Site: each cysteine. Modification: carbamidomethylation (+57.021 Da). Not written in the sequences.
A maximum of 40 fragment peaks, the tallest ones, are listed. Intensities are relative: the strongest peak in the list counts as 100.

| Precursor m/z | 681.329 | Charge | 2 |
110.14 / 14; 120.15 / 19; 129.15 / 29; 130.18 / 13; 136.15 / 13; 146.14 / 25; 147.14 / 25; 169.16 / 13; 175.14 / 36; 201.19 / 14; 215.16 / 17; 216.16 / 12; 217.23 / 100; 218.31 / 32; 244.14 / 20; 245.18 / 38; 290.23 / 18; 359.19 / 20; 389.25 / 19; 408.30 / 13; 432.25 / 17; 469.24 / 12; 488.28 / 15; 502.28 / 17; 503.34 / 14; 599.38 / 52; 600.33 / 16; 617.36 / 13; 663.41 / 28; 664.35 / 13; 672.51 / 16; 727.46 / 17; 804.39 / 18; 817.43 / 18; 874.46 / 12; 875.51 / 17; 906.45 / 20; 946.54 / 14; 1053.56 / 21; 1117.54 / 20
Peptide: (+26)-AFNEM(ox)QPIVDR (prob. 85%)
Modifications: an acetaldehyde adduct on the N-terminus and oxidation on M5 | Intensity explained: 50% | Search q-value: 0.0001 | Measured neutral mass: 1360.643 Da
Peak assignments: 175.14 -> y1; 290.23 -> y2; 389.25 -> y3; 599.38 -> y5; 727.46 -> y6; 874.46 -> y7; 1117.54 -> y9; 245.18 -> b2; 359.19 -> b3; 488.28 -> b4; 617.36 -> b5-H2O; 217.23 -> a2; 502.28 -> y4 or y8++; 672.51 -> prec-H2O++; 120.15 -> Imm-F; 600.33 -> y5 iso1

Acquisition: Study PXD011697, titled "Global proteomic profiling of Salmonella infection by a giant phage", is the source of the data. The analysed material came from Salmonella phage SPN3US. Protein cleavage by trypsin. These spectra were measured on Orbitrap Fusion Lumos. Fragment m/z values are accurate only to about 0.5.